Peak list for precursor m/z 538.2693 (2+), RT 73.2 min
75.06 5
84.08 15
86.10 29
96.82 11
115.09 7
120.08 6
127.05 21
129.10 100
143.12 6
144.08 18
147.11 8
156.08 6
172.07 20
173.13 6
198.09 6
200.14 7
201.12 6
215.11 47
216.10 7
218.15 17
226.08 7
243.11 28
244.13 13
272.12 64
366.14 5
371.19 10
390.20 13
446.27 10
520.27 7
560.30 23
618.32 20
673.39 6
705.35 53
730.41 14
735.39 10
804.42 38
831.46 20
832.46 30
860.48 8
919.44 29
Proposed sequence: [Carbamidomethyl]-VDVSGDTIGR
Chance of being right: 85%
Alternative assignments: something unlisted (prob. 15%)
Modifications: carbamidomethylation on the N-terminus
Formula: C43H74N14O18
Theoretical neutral mass: 1074.5306 Da
Mass error: -6.0 ppm
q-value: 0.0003
Order not fixed by the main ion series: G5-D6, T7-R10
Annotated peaks: 446.27 [y4] | 618.32 [y6] | 705.35 [y7] | 804.42 [y8] | 919.44 [y9] | 272.12 [b2] | 371.19 [b3] | 215.11 [y2-NH3] | 129.10 [a1] | 244.13 [a2] | 86.10 [imm(L/I)]

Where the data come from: The sample: organism: Synechococcus; treatment: cyanophage infection. Digestion was done with trypsin. Instrument: Q Exactive; fragmentation: HCD.